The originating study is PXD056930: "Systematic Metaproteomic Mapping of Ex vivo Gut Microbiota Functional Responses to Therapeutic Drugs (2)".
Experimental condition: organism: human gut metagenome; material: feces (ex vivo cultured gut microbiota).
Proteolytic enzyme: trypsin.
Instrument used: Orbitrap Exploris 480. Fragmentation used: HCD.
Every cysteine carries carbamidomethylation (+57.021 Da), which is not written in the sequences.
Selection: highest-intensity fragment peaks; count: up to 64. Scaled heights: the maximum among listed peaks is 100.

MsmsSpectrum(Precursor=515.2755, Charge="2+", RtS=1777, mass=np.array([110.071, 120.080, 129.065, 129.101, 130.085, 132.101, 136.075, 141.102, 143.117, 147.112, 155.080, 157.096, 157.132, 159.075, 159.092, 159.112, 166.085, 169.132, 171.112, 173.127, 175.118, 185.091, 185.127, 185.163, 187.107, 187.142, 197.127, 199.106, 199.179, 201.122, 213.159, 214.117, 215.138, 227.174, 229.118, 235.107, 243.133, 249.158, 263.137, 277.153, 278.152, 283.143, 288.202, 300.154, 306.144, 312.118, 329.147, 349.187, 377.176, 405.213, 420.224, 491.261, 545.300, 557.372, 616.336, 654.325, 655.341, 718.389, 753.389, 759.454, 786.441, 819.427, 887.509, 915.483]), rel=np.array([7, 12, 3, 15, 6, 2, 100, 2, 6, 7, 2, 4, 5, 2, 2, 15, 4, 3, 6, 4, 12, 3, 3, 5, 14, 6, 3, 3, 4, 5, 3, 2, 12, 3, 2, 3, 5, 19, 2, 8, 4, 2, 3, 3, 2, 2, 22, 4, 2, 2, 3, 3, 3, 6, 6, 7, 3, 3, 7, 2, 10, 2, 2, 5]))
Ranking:
1. YLVYAAAMK | near certain
Molecular formula: C49H76N10O12S | Theoretical neutral mass: 1028.5365 Da | Mass error: -0.0 ppm | Share of listed intensity explained: 44% | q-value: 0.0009 | Measured neutral mass: 1028.536 Da
Matched peaks: {"147.112": "y1+", "278.152": "y2+", "349.187": "y3+", "420.224": "y4+", "491.261": "y5+", "654.325": "y6+", "753.389": "y7+", "277.153": "b2+", "129.101": "y1-H2O+", "130.085": "y1-NH3+", "249.158": "a2+", "214.117": "int AAA", "306.144": "int YAA", "405.213": "int VYAA", "136.075": "immonium Y"}